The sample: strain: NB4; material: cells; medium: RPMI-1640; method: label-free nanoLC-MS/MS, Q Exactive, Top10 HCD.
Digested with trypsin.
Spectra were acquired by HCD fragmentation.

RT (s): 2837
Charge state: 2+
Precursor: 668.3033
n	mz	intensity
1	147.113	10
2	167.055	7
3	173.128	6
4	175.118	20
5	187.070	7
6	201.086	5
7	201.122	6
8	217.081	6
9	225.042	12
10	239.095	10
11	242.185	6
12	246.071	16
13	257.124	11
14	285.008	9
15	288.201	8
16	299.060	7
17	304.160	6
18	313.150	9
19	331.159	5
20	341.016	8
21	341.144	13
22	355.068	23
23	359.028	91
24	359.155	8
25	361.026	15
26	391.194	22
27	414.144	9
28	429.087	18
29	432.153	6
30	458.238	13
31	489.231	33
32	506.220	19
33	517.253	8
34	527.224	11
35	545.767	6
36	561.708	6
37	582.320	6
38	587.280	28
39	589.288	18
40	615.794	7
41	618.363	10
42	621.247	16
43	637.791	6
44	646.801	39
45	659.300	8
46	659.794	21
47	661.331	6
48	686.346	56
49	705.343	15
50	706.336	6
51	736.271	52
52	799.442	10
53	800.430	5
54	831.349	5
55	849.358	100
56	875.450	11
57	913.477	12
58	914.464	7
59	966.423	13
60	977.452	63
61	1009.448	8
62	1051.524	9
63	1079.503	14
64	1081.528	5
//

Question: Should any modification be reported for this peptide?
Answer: Yes, it has carbamylation on the N-terminus.

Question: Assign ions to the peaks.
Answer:
175.118	y1
304.160	y2
391.194	y3
506.220	y4
621.247	y5
736.271	y6
849.358	y7
977.452	y8
489.231	y8++
545.767	y9++
589.288	y10++
246.071	b2
359.155	b3
831.349	y7-H2O
341.144	b3-H2O
582.320	b5-H2O
331.159	a3
659.300	precursor-H2O++
659.794	precursor-NH3++
173.128	internal-SI-CO
201.122	internal-SI
217.081	internal-SE
242.185	internal-IK

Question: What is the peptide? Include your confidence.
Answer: (+43.01)-DSIKLDDDSER, 0.99